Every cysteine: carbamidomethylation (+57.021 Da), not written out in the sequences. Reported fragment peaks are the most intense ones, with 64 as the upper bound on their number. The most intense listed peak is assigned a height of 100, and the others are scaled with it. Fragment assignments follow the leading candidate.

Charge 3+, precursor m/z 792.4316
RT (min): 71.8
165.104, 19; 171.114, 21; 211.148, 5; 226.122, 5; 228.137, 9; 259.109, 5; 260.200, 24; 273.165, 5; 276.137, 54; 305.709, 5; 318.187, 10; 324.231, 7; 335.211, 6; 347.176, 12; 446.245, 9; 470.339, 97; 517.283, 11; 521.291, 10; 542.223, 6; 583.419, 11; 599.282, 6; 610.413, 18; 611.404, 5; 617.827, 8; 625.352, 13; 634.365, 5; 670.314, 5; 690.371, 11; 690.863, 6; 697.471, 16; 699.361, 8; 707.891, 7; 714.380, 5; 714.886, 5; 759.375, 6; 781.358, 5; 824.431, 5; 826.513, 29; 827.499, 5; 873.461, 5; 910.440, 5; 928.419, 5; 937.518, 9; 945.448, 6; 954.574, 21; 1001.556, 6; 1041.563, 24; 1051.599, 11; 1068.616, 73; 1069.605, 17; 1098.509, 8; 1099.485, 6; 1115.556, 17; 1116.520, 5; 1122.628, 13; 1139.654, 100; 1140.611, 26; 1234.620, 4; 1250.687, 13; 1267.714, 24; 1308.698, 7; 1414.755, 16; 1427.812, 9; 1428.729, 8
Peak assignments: 171.11 -> a2; 260.20 -> y2; 521.29 -> y10++; 824.43 -> b8-H2O; 873.46 -> y8; 910.44 -> y18-NH3++; 1041.56 -> y10; 1308.70 -> y13; 1414.76 -> b14-NH3
Peptide: TPIQVESSPQPGLPAGEQLEGLK
Est. probability: 60%
Close rivals: something unlisted (40%)

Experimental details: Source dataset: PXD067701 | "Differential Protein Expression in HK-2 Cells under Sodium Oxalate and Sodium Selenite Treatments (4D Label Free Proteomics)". Biological source: Homo sapiens. Conditions of this sample: strain: HK-2; material: cells. Cleaved with trypsin. Fragmentation was carried out by HCD, with Q Exactive as the instrument.